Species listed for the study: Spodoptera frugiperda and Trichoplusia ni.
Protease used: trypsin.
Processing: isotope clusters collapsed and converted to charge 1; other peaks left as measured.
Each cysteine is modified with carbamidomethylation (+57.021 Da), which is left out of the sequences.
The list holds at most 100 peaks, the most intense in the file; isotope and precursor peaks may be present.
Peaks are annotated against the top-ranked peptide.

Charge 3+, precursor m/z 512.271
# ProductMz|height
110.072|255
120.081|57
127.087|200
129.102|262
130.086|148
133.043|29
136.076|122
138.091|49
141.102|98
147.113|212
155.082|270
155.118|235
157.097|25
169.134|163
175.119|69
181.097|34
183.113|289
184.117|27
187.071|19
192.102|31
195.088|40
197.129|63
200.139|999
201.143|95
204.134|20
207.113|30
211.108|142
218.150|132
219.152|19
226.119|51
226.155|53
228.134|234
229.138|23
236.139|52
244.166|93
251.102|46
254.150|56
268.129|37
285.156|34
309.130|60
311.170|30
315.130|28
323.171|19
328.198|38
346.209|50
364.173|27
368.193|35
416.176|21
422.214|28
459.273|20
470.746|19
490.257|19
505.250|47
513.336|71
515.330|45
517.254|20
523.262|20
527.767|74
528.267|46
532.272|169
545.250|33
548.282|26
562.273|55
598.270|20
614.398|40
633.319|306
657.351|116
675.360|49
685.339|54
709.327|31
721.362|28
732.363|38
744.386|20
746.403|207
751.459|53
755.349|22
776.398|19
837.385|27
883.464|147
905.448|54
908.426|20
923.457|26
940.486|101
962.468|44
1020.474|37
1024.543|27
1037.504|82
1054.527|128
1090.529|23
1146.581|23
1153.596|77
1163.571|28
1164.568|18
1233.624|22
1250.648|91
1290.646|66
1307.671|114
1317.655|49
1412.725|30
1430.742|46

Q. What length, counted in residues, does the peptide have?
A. 15 residues long.

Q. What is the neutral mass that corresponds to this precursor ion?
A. M = (m/z − 1.00728) × 3 = 1533.791 Da.

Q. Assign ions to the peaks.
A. [(147.11, "y1+ +K"), (218.15, "y2+ +A"), (346.21, "y3+ +Q"), (532.27, "y5+ +GE"), (633.32, "y6+ +T"), (746.40, "y7+ +L"), (883.46, "y8+ +H"), (940.49, "y9+ +G"), (470.75, "y9++"), (1054.53, "y10+ +N"), (527.77, "y10++"), (1153.60, "y11+ +V"), (1250.65, "y12+ +P"), (1307.67, "y13+ +G"), (228.13, "b2+ +NL"), (285.16, "b3+ +G"), (1317.66, "b13+"), (129.10, "y1-H2O+"), (130.09, "y1-NH3+"), (328.20, "y3-H2O+"), (923.46, "y9-NH3+"), (1037.50, "y10-NH3+"), (1233.62, "y12-NH3+"), (1290.65, "y13-NH3+"), (211.11, "b2-NH3+"), (268.13, "b3-NH3+"), (200.14, "a2+"), (127.09, "internal GP-CO"), (155.08, "internal GP"), (169.13, "internal PV-CO"), (187.07, "internal GE"), (195.09, "internal GH"), (197.13, "internal PV"), (254.15, "internal GPV"), (309.13, "internal NGH"), (311.17, "internal PVN"), (315.13, "internal GEQ"), (368.19, "internal GPVN"), (416.18, "internal TGEQ"), (422.21, "internal NGHL"), (505.25, "internal PVNGH"), (110.07, "imm H"), (201.14, "a2+ isotope"), (219.15, "y2+ isotope"), (229.14, "b2+ isotope"), (528.27, "y10++ isotope")]

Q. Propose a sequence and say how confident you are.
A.
1. NLGPVNGHLTGEQAK (0.99)

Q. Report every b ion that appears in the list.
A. b2, b3 and b13.

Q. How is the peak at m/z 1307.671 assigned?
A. What appears at m/z 1307.671 is y13+, namely the last 13 residues (GPVNGHLTGEQAK), charge 1+.

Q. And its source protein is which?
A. Intersectin-2-like isoform X1 (LOC118280928, A0A9R0E0C9, Spodoptera frugiperda), residues 22 to 36; the same sequence is also encoded elsewhere (other genes: 2).